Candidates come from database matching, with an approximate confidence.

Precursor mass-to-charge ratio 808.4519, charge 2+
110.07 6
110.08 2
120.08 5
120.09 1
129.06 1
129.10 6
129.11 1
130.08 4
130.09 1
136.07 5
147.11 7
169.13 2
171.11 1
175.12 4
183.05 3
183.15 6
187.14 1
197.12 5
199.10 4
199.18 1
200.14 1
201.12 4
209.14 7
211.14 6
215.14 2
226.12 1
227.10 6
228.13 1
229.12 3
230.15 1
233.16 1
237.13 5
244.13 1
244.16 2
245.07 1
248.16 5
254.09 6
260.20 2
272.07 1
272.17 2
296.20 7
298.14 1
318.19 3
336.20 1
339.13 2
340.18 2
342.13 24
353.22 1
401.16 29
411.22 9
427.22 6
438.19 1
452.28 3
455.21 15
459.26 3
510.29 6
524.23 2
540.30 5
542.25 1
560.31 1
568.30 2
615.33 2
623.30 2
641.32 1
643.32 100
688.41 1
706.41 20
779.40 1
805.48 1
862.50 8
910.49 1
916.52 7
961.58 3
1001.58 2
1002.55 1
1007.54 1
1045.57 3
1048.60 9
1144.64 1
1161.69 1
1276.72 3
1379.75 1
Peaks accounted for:
ion	m/z
a2	183.15
b2	211.14
y2-H2O	230.15
y2	248.16
VPV internal	296.20
b3	340.18
PED internal	342.13
VGVP internal	353.22
y3	411.22
a4	427.22
b4	455.21
PVVY internal	459.26
y4	510.29
a5	540.30
PEDIS internal	542.25
b5	568.30
y6-H2O	688.41
y6	706.41
y7	805.48
y8	862.50
b9	910.49
y9	961.58
b10	1007.54
y10	1048.60
y11	1161.69
y12	1276.72
First choice: LPEDISVGVPVVYTK - 99%
Mods: none | Bond coverage: 12 of 14 | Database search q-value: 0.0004 | Observed mass: 1614.889 Da | Order not shown by the fragments: L1-P2, T14-K15

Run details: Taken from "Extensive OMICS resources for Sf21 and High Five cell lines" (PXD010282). Species in the dataset: Spodoptera frugiperda and Trichoplusia ni. Conditions of this sample: strain: Sf21; material: cells; extract: tryptic peptides, high pH reversed-phase prefractionated; method: MaxQuant Andromeda peak list, HCD FTMS. For digestion, trypsin was used. Where isotope peaks gave a fragment's charge, it was converted to its singly charged m/z.